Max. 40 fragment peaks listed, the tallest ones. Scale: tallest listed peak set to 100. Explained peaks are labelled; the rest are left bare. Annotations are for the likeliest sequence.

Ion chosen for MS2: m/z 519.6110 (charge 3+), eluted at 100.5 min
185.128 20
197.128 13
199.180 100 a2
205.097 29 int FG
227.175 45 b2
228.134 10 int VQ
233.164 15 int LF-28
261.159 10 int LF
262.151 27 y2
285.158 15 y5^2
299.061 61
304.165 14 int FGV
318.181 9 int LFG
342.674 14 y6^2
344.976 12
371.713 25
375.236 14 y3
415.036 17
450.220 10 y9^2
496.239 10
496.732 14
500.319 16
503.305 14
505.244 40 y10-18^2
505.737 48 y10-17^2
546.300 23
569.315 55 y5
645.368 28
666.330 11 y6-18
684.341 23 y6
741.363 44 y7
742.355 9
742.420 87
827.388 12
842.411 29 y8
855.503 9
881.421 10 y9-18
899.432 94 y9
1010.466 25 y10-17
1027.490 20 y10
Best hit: ILFGVQGTGN(deam)GHISR
Posterior probability: 99%
Competing matches: n/a
Molecular formula: C68H109N21O21; Monoisotopic mass: 1555.8107 Da; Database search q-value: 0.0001; Protein match: Glycosyltransferase (CT0344, Q8KFI2); Order not fixed by the main ion series: F3-V5, G11-H12, S14-R15

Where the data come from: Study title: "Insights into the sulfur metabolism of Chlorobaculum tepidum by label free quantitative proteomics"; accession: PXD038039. This sample is of Chlorobaculum tepidum TLS origin. Experimental condition: material: whole cell lysate; time: 40 hours post incubation. The enzyme used for digestion was trypsin. Tandem mass spectra were obtained by HCD.